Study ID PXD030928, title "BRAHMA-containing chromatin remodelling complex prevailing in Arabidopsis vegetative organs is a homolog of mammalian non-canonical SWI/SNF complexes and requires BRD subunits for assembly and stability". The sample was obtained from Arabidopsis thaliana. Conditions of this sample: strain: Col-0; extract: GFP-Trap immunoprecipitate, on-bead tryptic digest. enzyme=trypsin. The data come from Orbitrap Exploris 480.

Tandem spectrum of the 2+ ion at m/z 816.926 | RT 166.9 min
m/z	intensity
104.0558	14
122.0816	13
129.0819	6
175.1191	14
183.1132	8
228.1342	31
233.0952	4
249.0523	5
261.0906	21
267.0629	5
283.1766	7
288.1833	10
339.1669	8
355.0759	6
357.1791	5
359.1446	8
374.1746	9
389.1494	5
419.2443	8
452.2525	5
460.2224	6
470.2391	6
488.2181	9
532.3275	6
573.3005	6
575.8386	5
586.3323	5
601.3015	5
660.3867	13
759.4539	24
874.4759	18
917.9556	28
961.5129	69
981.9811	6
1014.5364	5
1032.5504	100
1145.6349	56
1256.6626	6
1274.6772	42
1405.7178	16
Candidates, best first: {"AGVMELASDVQLMLR": "almost certain"}
PTMs: none
Molecular formula: C69H121N19O22S2
Calculated monoisotopic mass: 1631.8375 Da
Matched intensity: 74%
Backbone bonds with an ion: 11 of 14
Neutral mass: 1631.837 Da
Peptide ends: one end was not made by the enzyme
Residues whose order the peaks leave open: A1-V3, M13-L14
Identified fragments: {"175.1191": "y1", "228.1342": "b3", "233.0952": "internal ME-CO", "261.0906": "internal ME", "374.1746": "internal MEL", "419.2443": "y3", "460.2224": "a5", "488.2181": "b5", "532.3275": "y4", "601.3015": "b6", "660.3867": "y5", "759.4539": "y6", "874.4759": "y7", "961.5129": "y8", "1014.5364": "y9-H2O", "1032.5504": "y9", "1145.6349": "y10", "1256.6626": "y11-H2O", "1274.6772": "y11", "1405.7178": "y12"}